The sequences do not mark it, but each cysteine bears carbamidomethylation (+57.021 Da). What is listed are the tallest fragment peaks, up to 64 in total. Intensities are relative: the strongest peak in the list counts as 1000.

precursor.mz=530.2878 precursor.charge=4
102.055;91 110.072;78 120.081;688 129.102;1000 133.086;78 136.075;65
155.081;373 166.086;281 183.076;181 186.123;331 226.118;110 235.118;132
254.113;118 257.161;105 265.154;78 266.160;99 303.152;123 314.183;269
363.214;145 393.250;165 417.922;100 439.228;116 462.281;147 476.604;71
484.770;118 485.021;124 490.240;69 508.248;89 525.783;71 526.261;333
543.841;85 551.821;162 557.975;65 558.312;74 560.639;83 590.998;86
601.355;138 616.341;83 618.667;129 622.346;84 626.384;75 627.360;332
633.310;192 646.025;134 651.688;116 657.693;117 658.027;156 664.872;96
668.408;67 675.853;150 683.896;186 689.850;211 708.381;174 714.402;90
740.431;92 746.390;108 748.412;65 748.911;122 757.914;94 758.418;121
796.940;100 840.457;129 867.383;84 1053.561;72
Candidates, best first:
* [-17.0265]-QAAGKSPEDLERLLPHKVF (confidence 0.99)
Modified residues: cyclisation to pyroglutamate on the N-terminus | Elemental formula: C96H152N26O28 | Monoisotopic mass: 2117.1269 Da | Species: Homo sapiens | Precursor neutral mass: 2117.122 Da | Stretches of unproven order: Q1-A2, G4-K5, L10-R12, P15-H16
Peaks accounted for:
102.055;91 [Imm-E] 110.072;78 [Imm-H] 120.081;688 [Imm-F] 129.102;1000 [unassigned] 133.086;78 [unassigned] 136.075;65 [unassigned]
155.081;373 [a2] 166.086;281 [y1] 183.076;181 [b2] 186.123;331 [int(GK)] 226.118;110 [a3] 235.118;132 [int(PH)]
254.113;118 [b3] 257.161;105 [int(AGK)] 265.154;78 [y2] 266.160;99 [int(HK)] 303.152;123 [b7-H2O²⁺] 314.183;269 [y5²⁺]
363.214;145 [int(PHK)] 393.250;165 [y3] 417.922;100 [y10³⁺] 439.228;116 [b5] 462.281;147 [int(PHKV)] 476.604;71 [unassigned]
484.770;118 [y17⁴⁺] 485.021;124 [y17⁴⁺ isotope] 490.240;69 [unassigned] 508.248;89 [b6-H2O] 525.783;71 [p-H2O⁴⁺] 526.261;333 [b6]
543.841;85 [unassigned] 551.821;162 [unassigned] 557.975;65 [unassigned] 558.312;74 [unassigned] 560.639;83 [y14³⁺] 590.998;86 [unassigned]
601.355;138 [unassigned] 616.341;83 [unassigned] 618.667;129 [b17³⁺] 622.346;84 [y16³⁺] 626.384;75 [y10²⁺] 627.360;332 [y5]
633.310;192 [b12²⁺] 646.025;134 [y17³⁺] 651.688;116 [b18³⁺] 657.693;117 [unassigned] 658.027;156 [unassigned] 664.872;96 [unassigned]
668.408;67 [unassigned] 675.853;150 [unassigned] 683.896;186 [y11²⁺] 689.850;211 [b13²⁺] 708.381;174 [unassigned] 714.402;90 [unassigned]
740.431;92 [unassigned] 746.390;108 [b14²⁺] 748.412;65 [y12²⁺] 748.911;122 [unassigned] 757.914;94 [unassigned] 758.418;121 [unassigned]
796.940;100 [y13²⁺] 840.457;129 [y14²⁺] 867.383;84 [b9] 1053.561;72 [unassigned]

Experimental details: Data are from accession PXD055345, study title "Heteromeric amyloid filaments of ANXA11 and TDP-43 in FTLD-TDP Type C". This one is from Homo sapiens. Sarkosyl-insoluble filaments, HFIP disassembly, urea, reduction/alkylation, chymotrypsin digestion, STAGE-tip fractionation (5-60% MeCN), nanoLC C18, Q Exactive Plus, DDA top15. Sample details: material: prefrontal cortex, sarkosyl-insoluble filament extract; clinical group: FTLD-TDP type C; extract: sarkosyl-insoluble, chymotrypsin digest; fraction: 1. Protein digestion was performed with chymotrypsin. For these measurements the instrument was Q Exactive Plus and fragmentation was done by HCD.